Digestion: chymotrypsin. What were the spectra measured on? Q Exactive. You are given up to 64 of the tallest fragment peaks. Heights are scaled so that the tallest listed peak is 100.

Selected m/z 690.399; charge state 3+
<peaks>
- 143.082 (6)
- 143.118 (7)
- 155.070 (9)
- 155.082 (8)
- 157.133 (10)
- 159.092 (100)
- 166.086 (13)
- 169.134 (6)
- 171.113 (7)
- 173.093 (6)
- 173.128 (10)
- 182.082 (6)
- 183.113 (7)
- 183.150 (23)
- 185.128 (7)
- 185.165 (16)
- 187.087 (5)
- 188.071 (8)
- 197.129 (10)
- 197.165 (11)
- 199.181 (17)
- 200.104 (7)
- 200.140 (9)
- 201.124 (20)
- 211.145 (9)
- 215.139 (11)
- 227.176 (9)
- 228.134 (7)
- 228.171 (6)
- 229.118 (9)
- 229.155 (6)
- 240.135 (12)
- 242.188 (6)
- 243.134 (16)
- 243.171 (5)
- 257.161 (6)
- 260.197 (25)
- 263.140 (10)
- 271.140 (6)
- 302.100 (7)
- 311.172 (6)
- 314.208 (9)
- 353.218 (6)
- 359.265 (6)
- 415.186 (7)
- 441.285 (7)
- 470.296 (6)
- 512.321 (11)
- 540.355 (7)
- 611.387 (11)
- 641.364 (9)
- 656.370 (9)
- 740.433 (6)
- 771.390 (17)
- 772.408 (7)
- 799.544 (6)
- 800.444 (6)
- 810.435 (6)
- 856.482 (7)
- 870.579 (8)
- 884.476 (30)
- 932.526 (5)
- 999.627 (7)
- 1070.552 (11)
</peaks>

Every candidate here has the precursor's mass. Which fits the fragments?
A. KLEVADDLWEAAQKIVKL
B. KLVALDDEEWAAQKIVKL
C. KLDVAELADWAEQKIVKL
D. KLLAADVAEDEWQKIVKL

Which one? A, KLEVADDLWEAAQKIVKL.

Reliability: 90%
Fragment annotation:
260.20 y2+
359.27 y3+
799.54 y7+
870.58 y8+
999.63 y9+
800.44 y14++
242.19 b2+
470.30 b4+
656.37 b6+
771.39 b7+
884.48 b8+
1070.55 b9+
243.17 y2-NH3+
353.22 b3-H2O+
856.48 a8+
271.14 internal AAQ
302.10 internal ADD
415.19 internal EVAD
441.29 internal AQKI
159.09 imm W